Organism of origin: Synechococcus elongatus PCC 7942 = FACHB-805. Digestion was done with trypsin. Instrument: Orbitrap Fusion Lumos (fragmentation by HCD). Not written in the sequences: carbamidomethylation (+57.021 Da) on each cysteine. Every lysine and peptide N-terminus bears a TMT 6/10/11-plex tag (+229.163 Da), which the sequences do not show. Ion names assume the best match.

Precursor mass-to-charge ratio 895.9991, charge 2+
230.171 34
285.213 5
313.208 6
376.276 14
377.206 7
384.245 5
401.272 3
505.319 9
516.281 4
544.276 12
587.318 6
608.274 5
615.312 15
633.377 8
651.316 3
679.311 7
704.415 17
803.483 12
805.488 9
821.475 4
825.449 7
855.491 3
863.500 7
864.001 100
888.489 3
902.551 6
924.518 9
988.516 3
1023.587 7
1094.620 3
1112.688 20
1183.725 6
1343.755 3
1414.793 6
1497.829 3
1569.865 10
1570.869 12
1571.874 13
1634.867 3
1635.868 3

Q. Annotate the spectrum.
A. 376.276: y1+; 505.319: y2+; 633.377: y3+; 704.415: y4+; 803.483: y5+; 902.551: y6+; 1112.688: y8+; 1183.725: y9+; 1343.755: y10+; 1414.793: y11+; 377.206: b1+; 608.274: b3+; 679.311: b4+; 988.516: b7+; 384.245: b2-CH4SO+; 544.276: b3-CH4SO+; 615.312: b4-CH4SO+; 825.449: b6-CH4SO+; 924.518: b7-CH4SO+; 1023.587: b8-CH4SO+; 1094.620: b9-CH4SO+; 651.316: a4+; 864.001: parent-CH4SO++; 230.171: whole tag

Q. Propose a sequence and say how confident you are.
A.
1. M(ox)ACAPLVVAQEK - confident, 99%

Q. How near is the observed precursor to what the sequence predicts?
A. Since the calculated m/z is 895.9991, the error works out to 0.0 ppm.

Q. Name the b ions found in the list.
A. b1, b3, b4 and b7.

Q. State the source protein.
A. Bicarbonate transport ATP-binding protein CmpC (cmpC, Q55107), residues 289 to 300.

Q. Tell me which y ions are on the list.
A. y1, y2, y3, y4, y5, y6, y8, y9, y10 and y11.